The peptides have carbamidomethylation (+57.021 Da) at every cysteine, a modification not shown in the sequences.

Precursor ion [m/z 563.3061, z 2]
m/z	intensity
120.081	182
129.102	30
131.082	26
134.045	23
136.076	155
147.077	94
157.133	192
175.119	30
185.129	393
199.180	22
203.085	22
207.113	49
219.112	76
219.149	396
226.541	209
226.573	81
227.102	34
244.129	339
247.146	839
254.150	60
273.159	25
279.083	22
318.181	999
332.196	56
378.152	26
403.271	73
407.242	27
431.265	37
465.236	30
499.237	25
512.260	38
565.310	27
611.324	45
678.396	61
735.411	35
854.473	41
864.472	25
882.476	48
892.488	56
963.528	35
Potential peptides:
1. GTIVGHIGFPQ (confident)
Calculated monoisotopic mass: 1124.5978 Da | Precursor error: -0.2 ppm | Explained intensity: 19% | Bonds covered: 5 of 10 | Protein's organism: Fervidobacterium changbaicum | Observed mass: 1124.598 Da | Termini: one end was not made by the enzyme
Fragment assignments: 147.077 is y1 | 244.129 is y2 | 565.310 is b6 | 678.396 is b7 | 735.411 is b8 | 882.476 is b9 | 227.102 is y2-NH3 | 254.150 is b3-H2O | 864.472 is b9-H2O | 131.082 is a2 | 120.081 is immonium F

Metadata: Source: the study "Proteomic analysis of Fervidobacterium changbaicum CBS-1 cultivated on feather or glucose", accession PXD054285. The analysed material came from Fervidobacterium changbaicum. Sample details: strain: CBS-1; genome: CP026721. Digestion of the proteins employed trypsin. The data come from Orbitrap Exploris 480.